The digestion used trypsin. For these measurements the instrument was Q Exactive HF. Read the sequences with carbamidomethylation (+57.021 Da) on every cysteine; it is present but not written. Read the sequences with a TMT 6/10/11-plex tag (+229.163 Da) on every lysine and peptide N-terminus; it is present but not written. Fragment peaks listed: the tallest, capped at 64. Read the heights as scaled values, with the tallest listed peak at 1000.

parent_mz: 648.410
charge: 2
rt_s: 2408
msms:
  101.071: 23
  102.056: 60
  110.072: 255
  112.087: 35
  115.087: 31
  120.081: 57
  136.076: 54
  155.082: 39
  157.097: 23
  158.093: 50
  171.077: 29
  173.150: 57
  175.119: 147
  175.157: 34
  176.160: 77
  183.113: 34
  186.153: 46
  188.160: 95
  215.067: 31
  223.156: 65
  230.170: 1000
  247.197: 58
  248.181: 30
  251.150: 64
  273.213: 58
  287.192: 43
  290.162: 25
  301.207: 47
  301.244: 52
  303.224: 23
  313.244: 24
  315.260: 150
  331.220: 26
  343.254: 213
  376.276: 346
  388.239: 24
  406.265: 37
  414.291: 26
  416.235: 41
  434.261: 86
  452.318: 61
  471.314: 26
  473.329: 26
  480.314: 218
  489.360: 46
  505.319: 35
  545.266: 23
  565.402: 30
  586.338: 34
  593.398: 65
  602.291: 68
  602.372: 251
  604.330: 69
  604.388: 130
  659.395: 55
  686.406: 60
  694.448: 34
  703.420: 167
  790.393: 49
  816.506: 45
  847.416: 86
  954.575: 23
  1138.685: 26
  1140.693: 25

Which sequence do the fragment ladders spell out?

Precursor m/z = 648.410, charge = 2+, neutral mass = 1294.805 Da.

y series, read from the C-terminus, beginning at water plus a proton (19.018):
y1 376.276: +357.258 = K(+229.16)
y2 505.319: +129.043 = E
y3 602.372: +97.053 = P
y4 703.420: +101.048 = T
y5 816.506: +113.086 = L/I
From the final y ion to the whole peptide (MH+): 479.31 = maybe H + L/I, after taking off the terminal +229.16; order not shown

b series, read from the N-terminus, starting from a proton (1.007):
b1 343.254: +342.247 = L/I with the terminal +229.16
b2 480.314: +137.060 = H
b3 593.398: +113.084 = L/I
b4 694.448: +101.050 = T
Beyond the last b ion, up to the whole peptide (MH+, less water): 583.35 = residues not identified by this step

The matching sequence is LHITPEK, which has a calculated mass of 1294.801 Da. The ladders do not distinguish L from I.

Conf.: 0.99
Explained peaks:
ion	m/z
imm. E	102.056
imm. H	110.072
whole tag	230.170
a1+	315.260
b1+	343.254
y1+	376.276
a2+	452.318
b2+	480.314
y2+	505.319
a3+	565.402
b3+	593.398
y3+	602.372
b4+	694.448
y4+	703.420
y5+	816.506